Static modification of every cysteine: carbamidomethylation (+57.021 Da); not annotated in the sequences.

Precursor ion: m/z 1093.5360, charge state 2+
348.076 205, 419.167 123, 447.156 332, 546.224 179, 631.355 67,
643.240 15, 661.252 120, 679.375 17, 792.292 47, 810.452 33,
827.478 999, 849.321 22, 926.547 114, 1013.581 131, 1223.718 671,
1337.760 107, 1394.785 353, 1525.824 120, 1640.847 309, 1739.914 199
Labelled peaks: 827.478 y9, 1223.718 y13, 1394.785 y15, 447.156 b4, 1640.847 y17, 1739.914 y18, 546.224 b5, 1013.581 y11, 1525.824 y16, 661.252 b6, 926.547 y10, 1337.760 y14, 631.355 y7, 792.292 b7, 810.452 y9-NH3, 849.321 b8, 643.240 b6-H2O
ID: (+27.99)-GM(+15.99)DVVDMGNPLSVPVGGATLGR
P(correct): 35%
Competing matches: other - 65%

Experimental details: The sample was prepared from Arabidopsis thaliana. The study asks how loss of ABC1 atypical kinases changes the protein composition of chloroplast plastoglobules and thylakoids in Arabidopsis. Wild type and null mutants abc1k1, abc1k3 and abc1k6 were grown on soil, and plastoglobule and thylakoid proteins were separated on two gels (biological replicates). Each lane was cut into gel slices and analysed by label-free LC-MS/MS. Sample details: strain: Col-0; time: 2.5 weeks growth; medium: soil, 16 hour photoperiod. Enzyme: trypsin. Acquisition was done on Q Exactive.